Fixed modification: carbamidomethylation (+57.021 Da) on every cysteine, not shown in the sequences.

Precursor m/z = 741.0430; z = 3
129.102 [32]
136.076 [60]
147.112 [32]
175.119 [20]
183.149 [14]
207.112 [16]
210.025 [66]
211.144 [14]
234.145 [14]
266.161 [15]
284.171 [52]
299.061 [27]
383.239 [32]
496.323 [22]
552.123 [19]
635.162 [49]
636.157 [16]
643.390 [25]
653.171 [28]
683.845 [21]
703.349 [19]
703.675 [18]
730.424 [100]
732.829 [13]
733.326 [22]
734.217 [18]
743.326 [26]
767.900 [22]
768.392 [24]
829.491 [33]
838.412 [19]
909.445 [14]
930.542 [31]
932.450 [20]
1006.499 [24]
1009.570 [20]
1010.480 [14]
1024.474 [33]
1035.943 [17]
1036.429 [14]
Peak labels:
y1 +K: 147.112
y2 +S: 234.145
y14(2+): 767.900
y17(2+) +AEE: 932.450
y19(3+) +PF: 703.349
b2 +LP: 211.144
y1-H2O: 129.102
a2: 183.149
imm Y: 136.076
Rank 1: LPFAEEPVLYQSRPSGSESK
Conf.: 90%
Competing matches: none found
Elemental formula: C99H153N25O33; Mass error: +0.4 ppm; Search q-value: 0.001; From protein: RfbJ protein (rfbJ, P73444); Protein positions: 192-211

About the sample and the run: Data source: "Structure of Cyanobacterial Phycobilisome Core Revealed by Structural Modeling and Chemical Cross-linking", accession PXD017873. In terms of species, the sample is from Synechocystis sp. PCC 6803 substr. GT-S. The sample: treatment: BS3 chemical cross-linking. Digestion: trypsin. Measurements were performed with Q Exactive HF as the instrument.